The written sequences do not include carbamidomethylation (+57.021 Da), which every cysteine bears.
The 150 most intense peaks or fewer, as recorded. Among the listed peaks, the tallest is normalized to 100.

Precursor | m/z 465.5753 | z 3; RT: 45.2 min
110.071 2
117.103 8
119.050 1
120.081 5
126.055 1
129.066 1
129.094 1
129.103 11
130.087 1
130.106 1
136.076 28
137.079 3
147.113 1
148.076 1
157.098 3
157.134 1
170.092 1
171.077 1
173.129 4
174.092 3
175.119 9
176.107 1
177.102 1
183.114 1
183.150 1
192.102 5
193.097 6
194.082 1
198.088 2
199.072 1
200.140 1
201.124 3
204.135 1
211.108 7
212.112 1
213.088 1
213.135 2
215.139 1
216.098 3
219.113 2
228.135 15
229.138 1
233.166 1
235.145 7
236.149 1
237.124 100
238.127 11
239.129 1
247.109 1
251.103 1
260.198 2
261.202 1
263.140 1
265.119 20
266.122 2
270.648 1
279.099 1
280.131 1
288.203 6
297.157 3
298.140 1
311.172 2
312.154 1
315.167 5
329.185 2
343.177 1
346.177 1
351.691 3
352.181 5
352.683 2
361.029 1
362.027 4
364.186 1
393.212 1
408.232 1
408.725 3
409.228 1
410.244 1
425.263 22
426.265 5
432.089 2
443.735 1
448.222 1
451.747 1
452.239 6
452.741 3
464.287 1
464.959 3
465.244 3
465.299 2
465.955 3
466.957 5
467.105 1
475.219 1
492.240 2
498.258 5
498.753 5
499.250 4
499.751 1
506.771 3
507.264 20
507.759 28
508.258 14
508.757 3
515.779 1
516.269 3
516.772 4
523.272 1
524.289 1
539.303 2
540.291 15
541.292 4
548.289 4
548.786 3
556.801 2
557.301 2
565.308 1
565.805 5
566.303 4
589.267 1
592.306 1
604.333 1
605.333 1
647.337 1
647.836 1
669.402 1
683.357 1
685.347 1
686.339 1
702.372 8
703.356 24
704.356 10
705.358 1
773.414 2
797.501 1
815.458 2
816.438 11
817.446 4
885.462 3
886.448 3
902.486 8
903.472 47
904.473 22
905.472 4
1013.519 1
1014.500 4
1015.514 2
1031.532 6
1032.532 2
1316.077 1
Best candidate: TYVQSLYN(deam)HLR (0.99)
Modifications: deamidation on N8
Chemical formula: C63H95N17O19
Intensity explained: 77%
Marked peaks:
237.124: a(2)
903.472: y(7)
507.759: y(8)-NH3²⁺
136.076: Y immonium
703.356: y(5)
904.473: y(7) M+1
425.263: y(3)
507.264: y(8)-H2O²⁺
265.119: b(2)
540.291: y(4)
228.135: VQ internal
508.258: y(8)-NH3²⁺ M+1
238.127: a(2) M+1
816.438: y(6)
704.356: y(5) M+1
175.119: y(1)
235.145: YV-CO internal
452.239: y(7)²⁺
288.203: y(2)
1031.532: y(8)
352.181: y(5)²⁺
565.805: y(9)²⁺
426.265: y(3) M+1
315.167: VQS internal
173.129: SL-CO internal
905.472: y(7) M+2
817.446: y(6) M+1
566.303: y(9)²⁺ M+1
541.292: y(4) M+1
516.772: y(8)²⁺ M+1
1014.500: y(8)-NH3
886.448: y(7)-NH3
516.269: y(8)²⁺
297.157: VQS-H2O internal
885.462: y(7)-H2O
137.079: Y immonium M+1
216.098: QS internal
408.725: y(6)²⁺
201.124: SL internal
452.741: y(7)²⁺ M+1
508.757: y(8)-NH3²⁺ M+2
198.088: QS-H2O internal
213.135: y(3)²⁺
266.122: b(2) M+1
556.801: y(9)-H2O²⁺
311.172: QSL-H2O internal
1032.532: y(8) M+1
110.071: H immonium
352.683: y(5)²⁺ M+1
329.185: QSL internal
557.301: y(9)-H2O²⁺ M+1
1013.519: y(8)-H2O
647.337: y(10)²⁺
364.186: b(3)
346.177: b(3)-H2O
408.232: y(3)-NH3
263.140: YV internal
200.140: VQ-CO internal
647.836: y(10)²⁺ M+1
251.103: YN(deam)-CO internal
705.358: y(5) M+2
270.648: y(4)²⁺
409.228: y(6)²⁺ M+1
229.138: VQ internal M+1
183.114: SL-H2O internal
239.129: a(2) M+2
279.099: YN(deam) internal
247.109: b(2)-H2O
236.149: YV-CO internal M+1
475.219: b(4)-NH3

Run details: The sample comes from Homo sapiens. Precursors were fragmented using HCD.